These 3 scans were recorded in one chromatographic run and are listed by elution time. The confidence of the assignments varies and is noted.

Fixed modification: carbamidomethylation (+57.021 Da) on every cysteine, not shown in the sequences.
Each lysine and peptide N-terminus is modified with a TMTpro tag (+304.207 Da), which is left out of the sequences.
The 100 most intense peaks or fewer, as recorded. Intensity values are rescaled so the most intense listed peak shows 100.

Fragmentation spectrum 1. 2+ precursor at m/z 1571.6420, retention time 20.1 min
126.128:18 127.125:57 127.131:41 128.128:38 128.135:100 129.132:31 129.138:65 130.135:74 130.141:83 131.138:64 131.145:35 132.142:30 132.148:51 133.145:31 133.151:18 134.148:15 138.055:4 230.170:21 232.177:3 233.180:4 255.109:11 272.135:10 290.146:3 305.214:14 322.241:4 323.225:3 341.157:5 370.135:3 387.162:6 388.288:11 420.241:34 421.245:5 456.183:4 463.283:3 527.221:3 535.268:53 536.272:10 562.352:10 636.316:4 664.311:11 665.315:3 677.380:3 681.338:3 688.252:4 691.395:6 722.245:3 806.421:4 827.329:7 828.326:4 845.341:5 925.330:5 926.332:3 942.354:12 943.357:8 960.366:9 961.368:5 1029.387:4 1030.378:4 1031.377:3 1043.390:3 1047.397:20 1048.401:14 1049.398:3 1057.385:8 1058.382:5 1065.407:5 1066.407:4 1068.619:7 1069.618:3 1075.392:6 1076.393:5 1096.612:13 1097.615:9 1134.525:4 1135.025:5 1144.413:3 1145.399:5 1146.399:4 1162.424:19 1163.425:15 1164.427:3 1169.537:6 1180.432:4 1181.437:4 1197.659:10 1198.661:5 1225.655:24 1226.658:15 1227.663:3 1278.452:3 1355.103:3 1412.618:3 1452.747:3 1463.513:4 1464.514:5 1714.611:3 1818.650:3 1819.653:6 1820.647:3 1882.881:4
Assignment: DDEKEPEEGEDDRDS[+79.9663]ANGEDDS picked at isotope +1 (good)
Mods: phosphorylation on S15 | Elemental formula: C108[13C]14H188N29[15N]4O61P | Calculated monoisotopic mass: 3140.2712 Da
Fragment ions: 126.128 is tag reporter, 127.125 is tag reporter, 127.131 is tag reporter, 128.128 is tag reporter, 128.135 is tag reporter, 129.132 is tag reporter, 129.138 is tag reporter, 130.135 is tag reporter, 130.141 is tag reporter, 131.138 is tag reporter, 131.145 is tag reporter, 132.142 is tag reporter, 132.148 is tag reporter, 133.145 is tag reporter, 133.151 is tag reporter, 134.148 is tag reporter, 305.214 is intact tag, 387.162 is int DDR, 420.241 is b1, 421.245 is b1 isotope, 535.268 is b2, 536.272 is b2 isotope, 636.316 is a3, 664.311 is b3, 665.315 is b3 isotope, 677.380 is int DEK, 691.395 is int EKE, 806.421 is int DEKE, 1047.397 is y10-H3PO4, 1048.401 is y10-H3PO4 isotope, 1049.398 is y10-H3PO4 2nd isotope, 1068.619 is a4, 1069.618 is a4 isotope, 1096.612 is b4, 1097.615 is b4 isotope, 1134.525 is b14²⁺, 1135.025 is b14²⁺ isotope, 1162.424 is y11-H3PO4, 1163.425 is y11-H3PO4 isotope, 1164.427 is y11-H3PO4 2nd isotope, 1197.659 is a5, 1198.661 is a5 isotope, 1225.655 is b5, 1226.658 is b5 isotope, 1227.663 is b5 2nd isotope, 1463.513 is y14-H3PO4, 1464.514 is y14-H3PO4 isotope, 1818.650 is y17-H3PO4, 1819.653 is y17-H3PO4 isotope, 1820.647 is y17-H3PO4 2nd isotope

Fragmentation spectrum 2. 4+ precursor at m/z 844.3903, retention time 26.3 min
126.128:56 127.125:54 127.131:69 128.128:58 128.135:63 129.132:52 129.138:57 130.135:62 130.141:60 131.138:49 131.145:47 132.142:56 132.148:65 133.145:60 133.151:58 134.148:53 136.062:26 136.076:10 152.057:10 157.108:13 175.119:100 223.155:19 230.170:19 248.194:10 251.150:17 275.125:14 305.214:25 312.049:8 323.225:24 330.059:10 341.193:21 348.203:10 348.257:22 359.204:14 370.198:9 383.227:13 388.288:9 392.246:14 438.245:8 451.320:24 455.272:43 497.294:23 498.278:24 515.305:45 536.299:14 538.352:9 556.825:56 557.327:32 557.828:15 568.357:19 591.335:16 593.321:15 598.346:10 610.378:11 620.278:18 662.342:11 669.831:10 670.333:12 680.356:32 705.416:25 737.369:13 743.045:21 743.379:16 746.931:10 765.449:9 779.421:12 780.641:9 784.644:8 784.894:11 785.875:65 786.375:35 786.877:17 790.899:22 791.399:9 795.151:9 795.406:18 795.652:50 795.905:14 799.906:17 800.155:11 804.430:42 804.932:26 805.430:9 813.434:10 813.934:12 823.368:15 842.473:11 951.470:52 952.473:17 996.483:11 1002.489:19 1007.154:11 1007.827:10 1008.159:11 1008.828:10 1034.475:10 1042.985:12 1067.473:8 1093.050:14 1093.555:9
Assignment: SGSGSVGNGSSRYS[+79.9663]PSQNS[+79.9663]PIHHIPSRR picked at isotope +2 (tentative); else SGSGSVGN[+0.9840]GS[+79.9663]S[+79.9663]RYSPSQNSPIHHIPSRR picked at isotope +1 (speculative); else SGSGSVGNGS[+79.9663]SRYSPSQNS[+79.9663]PIHHIPSRR picked at isotope +2 (speculative); else SGSGSVGNGSS[+79.9663]RYSPSQNS[+79.9663]PIHHIPSRR picked at isotope +2 (speculative)
Fragment ions (first sequence): 126.128 is tag reporter, 127.125 is tag reporter, 127.131 is tag reporter, 128.128 is tag reporter, 128.135 is tag reporter, 129.132 is tag reporter, 129.138 is tag reporter, 130.135 is tag reporter, 130.141 is tag reporter, 131.138 is tag reporter, 131.145 is tag reporter, 132.142 is tag reporter, 132.148 is tag reporter, 133.145 is tag reporter, 133.151 is tag reporter, 134.148 is tag reporter, 136.076 is immonium Y, 157.108 is y1-H2O, 175.119 is y1, 305.214 is intact tag, 341.193 is int PSR, 348.203 is int PIH, 383.227 is y6²⁺, 392.246 is b1, 497.294 is y4-H2O, 498.278 is y4-NH3, 515.305 is y4, 536.299 is b3, 556.825 is y9²⁺, 557.327 is y9²⁺ isotope, 557.828 is y9²⁺ 2nd isotope, 591.335 is y10-H3PO4²⁺, 593.321 is b4, 598.346 is int PIHHI, 610.378 is y5-H2O, 662.342 is b5-H2O, 680.356 is b5, 765.449 is y6, 779.421 is b6, 804.430 is y14-H3PO4²⁺, 804.932 is y14-H3PO4²⁺ isotope, 805.430 is y14-H3PO4²⁺ 2nd isotope

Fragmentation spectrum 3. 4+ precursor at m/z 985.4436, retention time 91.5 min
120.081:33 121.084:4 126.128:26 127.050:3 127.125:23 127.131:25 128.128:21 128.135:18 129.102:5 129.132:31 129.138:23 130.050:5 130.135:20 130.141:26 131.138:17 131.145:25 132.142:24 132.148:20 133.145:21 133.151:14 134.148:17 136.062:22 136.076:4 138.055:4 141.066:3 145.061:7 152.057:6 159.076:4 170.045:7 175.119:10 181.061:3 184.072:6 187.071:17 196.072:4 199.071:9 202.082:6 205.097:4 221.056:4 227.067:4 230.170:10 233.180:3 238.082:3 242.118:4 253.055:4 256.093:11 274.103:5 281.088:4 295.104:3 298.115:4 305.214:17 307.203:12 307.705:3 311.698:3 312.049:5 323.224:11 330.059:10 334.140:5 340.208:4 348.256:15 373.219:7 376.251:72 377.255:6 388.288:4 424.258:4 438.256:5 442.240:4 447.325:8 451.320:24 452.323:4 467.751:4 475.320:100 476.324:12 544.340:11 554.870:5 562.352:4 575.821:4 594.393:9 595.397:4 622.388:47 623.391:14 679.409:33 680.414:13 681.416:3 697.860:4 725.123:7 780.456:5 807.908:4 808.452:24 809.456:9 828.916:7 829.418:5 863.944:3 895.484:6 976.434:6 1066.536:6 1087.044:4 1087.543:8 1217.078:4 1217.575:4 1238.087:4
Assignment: AVFGESGGGGGSGEDEQFLGFGS[+79.9663]DEEVRVRS[+79.9663]PTR picked at isotope +2 (fair); else AVFGESGGGGGS[+79.9663]GEDEQFLGFGSDEEVRVRS[+79.9663]PTR picked at isotope +2 (speculative)
Fragment ions (first sequence): 120.081 is immonium F, 121.084 is immonium F isotope, 126.128 is tag reporter, 127.050 is int SG-H2O, 127.125 is tag reporter, 127.131 is tag reporter, 128.128 is tag reporter, 128.135 is tag reporter, 129.132 is tag reporter, 129.138 is tag reporter, 130.135 is tag reporter, 130.141 is tag reporter, 131.138 is tag reporter, 131.145 is tag reporter, 132.142 is tag reporter, 132.148 is tag reporter, 133.145 is tag reporter, 133.151 is tag reporter, 134.148 is tag reporter, 145.061 is int SG, 159.076 is int GE-CO, 175.119 is y1, 184.072 is int SGG-H2O, 187.071 is int GE, 202.082 is int SGG, 205.097 is int FG, 256.093 is int GES-H2O, 274.103 is int GES, 305.214 is intact tag, 334.140 is int FGE, 348.256 is a1, 373.219 is y3, 376.251 is b1, 377.255 is b1 isotope, 442.240 is y4-H3PO4, 447.325 is a2, 475.320 is b2, 476.324 is b2 isotope, 594.393 is a3, 595.397 is a3 isotope, 622.388 is b3, 623.391 is b3 isotope, 679.409 is b4, 680.414 is b4 isotope, 681.416 is b4 2nd isotope, 780.456 is a5, 808.452 is b5, 809.456 is b5 isotope, 895.484 is b6

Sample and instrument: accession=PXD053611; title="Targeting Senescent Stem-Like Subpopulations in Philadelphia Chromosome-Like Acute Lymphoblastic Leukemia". This sample is of Mus musculus origin. Sample conditions: run type: fraction series; material: leukemia cells from xenograft; health: CRLF2-rearranged Ph-like B-cell acute lymphoblastic leukemia; treatment: ruxolitinib in vivo; extract: TiO2 phosphopeptide enrichment; mixed channels: ruxolitinib 0, 3, 7, 28, 56 days in two xenograft models; fraction: 2. Proteolytic enzyme: trypsin. Which instrument and fragmentation? Q Exactive HF and HCD.